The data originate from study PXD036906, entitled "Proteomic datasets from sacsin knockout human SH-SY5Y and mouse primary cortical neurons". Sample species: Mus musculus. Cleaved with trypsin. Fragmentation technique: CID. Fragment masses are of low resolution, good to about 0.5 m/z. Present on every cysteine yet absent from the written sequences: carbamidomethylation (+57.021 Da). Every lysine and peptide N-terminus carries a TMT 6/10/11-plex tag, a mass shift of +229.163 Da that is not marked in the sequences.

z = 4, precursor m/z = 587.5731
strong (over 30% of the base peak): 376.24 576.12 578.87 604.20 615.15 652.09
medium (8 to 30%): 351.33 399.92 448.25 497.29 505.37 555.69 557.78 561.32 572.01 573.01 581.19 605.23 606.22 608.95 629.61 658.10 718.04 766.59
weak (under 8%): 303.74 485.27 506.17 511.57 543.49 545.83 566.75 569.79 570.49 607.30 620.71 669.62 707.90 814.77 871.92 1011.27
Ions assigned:
376.24	y1 +K
505.37	y2 +E
606.22	y3 +T
303.74	y3^2+
497.29	y8^2+
545.83	y9^2+ +P
581.19	y10^2+ +A
604.20	b3 +VFQ
351.33	b4^2+ +P
399.92	b5^2+ +P
718.04	y13-18^2+
576.12	a3
448.25	a2 or b6^2+
629.61	b10^2+ or y11^2+
506.17	y2 M+1
605.23	b3 M+1
607.30	y3 M+1
Assignment: VFQPPPPPPAPSGDGATEK
ID confidence: strong, 90%
PTMs: only the fixed ones
Formula: C102[13C]8H169N23[15N]2O31
Calculated mass: 2346.2625 Da
Precursor mass error: +0.3 ppm
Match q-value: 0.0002
Source protein: Neurabin-2 (Ppp1r9b, Q6R891)
Position in protein: 250-268
Organism: Mus musculus
Measured neutral mass: 2346.263 Da